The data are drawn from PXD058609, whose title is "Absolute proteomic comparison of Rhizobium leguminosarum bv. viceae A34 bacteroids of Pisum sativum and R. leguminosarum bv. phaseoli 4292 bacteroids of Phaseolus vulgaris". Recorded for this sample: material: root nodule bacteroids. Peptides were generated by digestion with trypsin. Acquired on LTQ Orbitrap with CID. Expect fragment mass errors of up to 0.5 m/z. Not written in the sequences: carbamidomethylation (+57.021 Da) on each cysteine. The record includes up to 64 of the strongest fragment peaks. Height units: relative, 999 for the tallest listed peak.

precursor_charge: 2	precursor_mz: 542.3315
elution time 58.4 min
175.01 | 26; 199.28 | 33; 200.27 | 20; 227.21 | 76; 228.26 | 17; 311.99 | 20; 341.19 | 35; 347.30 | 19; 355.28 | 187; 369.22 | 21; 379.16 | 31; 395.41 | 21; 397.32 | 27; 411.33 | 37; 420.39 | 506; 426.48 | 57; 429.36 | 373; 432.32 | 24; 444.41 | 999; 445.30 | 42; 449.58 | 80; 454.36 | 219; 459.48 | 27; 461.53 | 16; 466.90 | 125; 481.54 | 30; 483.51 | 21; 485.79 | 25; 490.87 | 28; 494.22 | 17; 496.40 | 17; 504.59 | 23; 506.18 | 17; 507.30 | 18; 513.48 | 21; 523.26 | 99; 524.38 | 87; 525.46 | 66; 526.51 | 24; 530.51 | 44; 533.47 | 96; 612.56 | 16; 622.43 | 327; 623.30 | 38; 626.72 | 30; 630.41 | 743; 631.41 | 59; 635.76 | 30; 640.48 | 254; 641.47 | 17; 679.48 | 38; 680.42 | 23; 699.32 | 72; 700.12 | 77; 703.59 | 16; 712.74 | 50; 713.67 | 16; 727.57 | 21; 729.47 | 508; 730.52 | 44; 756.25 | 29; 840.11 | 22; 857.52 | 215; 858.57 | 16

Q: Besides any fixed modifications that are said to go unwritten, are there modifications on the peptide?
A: No modification to report.

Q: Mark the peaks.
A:
* 444.41 = y4
* 630.41 = y6 +SV
* 729.47 = y7 +V
* 857.52 = y8 +Q
* 429.36 = y8^2+
* 485.79 = y9^2+ +L
* 227.21 = b2 +LL
* 355.28 = b3 +Q
* 454.36 = b4 +V
* 640.48 = b6 +SV
* 420.39 = y8-H2O^2+
* 523.26 = b5-H2O
* 622.43 = b6-H2O
* 199.28 = a2
* 533.47 = precursor-H2O^2+
* 445.30 = y4 isotope
* 623.30 = b6-H2O isotope
* 631.41 = y6 isotope
* 641.47 = b6 isotope
* 730.52 = y7 isotope
* 858.57 = y8 isotope

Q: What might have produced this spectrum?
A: LLQVSVPTAR, 0.99

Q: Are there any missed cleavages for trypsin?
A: None were missed.